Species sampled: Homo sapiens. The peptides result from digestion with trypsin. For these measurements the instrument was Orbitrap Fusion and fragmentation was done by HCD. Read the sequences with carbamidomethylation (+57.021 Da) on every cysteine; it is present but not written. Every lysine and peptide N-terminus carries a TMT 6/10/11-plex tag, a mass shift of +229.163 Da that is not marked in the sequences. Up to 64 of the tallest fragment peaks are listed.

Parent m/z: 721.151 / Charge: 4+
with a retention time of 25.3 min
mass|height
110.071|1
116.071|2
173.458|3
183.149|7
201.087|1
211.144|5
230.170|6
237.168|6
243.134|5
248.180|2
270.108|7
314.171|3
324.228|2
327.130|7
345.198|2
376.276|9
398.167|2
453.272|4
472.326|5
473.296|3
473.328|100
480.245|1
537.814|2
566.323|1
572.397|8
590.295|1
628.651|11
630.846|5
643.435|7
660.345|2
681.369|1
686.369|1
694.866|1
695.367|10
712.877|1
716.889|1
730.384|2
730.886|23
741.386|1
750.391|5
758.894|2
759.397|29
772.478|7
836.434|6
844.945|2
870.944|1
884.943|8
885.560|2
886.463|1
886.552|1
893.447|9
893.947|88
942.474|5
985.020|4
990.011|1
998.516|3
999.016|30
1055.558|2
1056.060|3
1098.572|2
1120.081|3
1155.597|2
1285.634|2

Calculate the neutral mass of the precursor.
In daltons, 2880.575, from (m/z − 1.00728) × 4.

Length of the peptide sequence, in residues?
It has 22 residues.

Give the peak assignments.
- 183.149: PL-CO internal
- 201.087: EA internal
- 211.144: PL internal
- 230.170: tag ion
- 237.168: y2++
- 243.134: LE internal
- 270.108: PGD internal
- 314.171: LEA internal
- 324.228: PLL internal
- 327.130: GPGD internal
- 376.276: y1+
- 453.272: PLLE internal
- 473.296: b5++
- 473.328: y2+
- 480.245: PGDPL internal
- 537.814: b6++
- 566.323: b7++
- 572.397: y3+
- 630.846: b8++
- 643.435: y4+
- 686.369: b9-H2O++
- 695.367: b9++
- 716.889: p-NH3++++
- 730.886: b10++
- 750.391: b11-H2O++
- 759.397: b11++
- 772.478: y5+
- 836.434: b13++
- 884.943: b14-H2O++
- 885.560: y6+
- 893.947: b14++
- 942.474: b15++
- 990.011: b16-H2O++
- 999.016: b16++
- 1055.558: b17++
- 1056.060: b17++ M+1
- 1120.081: b18++
- 1155.597: b19++

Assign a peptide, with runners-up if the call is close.
#1 ASEAKEGEEAGPGDPLLEAVPK | 99%

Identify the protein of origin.
Hsp90 co-chaperone Cdc37 (CDC37, Q16543), residues 348 to 369.

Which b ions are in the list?
b5, b6, b7, b8, b9, b10, b11, b13, b14, b15, b16, b17, b18 and b19.